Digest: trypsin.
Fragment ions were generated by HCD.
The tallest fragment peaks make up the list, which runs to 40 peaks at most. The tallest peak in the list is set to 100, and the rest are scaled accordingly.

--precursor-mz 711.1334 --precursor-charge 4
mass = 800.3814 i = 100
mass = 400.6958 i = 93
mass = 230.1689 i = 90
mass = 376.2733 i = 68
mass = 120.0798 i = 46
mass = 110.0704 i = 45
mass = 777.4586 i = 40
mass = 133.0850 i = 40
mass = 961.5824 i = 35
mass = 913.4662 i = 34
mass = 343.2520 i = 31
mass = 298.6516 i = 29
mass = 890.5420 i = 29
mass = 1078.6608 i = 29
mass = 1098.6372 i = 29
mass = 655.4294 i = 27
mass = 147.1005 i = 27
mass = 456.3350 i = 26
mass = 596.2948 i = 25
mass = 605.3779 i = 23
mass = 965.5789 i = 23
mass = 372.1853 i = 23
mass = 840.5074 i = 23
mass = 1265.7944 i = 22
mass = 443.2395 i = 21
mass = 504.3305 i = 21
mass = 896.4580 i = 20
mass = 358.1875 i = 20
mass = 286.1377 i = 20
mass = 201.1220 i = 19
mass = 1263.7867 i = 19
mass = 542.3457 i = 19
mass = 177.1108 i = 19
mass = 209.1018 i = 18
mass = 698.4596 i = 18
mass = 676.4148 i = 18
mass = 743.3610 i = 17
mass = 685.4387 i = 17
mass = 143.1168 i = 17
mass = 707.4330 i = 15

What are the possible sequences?
[+229.1629]-HDNFGIVEGLMTTVHAITATQK[+229.1629]
Chance of being right: 0.99

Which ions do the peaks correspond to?
| m/z | ion |
|---|---|
| 110.0704 | imm H |
| 120.0798 | imm F |
| 201.1220 | internal TV |
| 209.1018 | internal HA |
| 230.1689 | tag ion |
| 286.1377 | internal VEG |
| 298.6516 | b3²⁺ |
| 372.1853 | b4²⁺ |
| 376.2733 | y1 |
| 400.6958 | b5²⁺ |
| 504.3305 | y2 |
| 596.2948 | b3 |
| 605.3779 | y3 |
| 676.4148 | y4 |
| 743.3610 | b4 |
| 777.4586 | y5 |
| 800.3814 | b5 |
| 890.5420 | y6 |
| 913.4662 | b6 |
| 961.5824 | y7 |
| 1098.6372 | y8 |

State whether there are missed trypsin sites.
The peptide contains none.

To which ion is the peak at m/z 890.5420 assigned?
m/z 890.5420 is labelled y6, which refers to the last 6 residues (ITATQK), charge 1+.

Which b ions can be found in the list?
b3, b4, b5 and b6.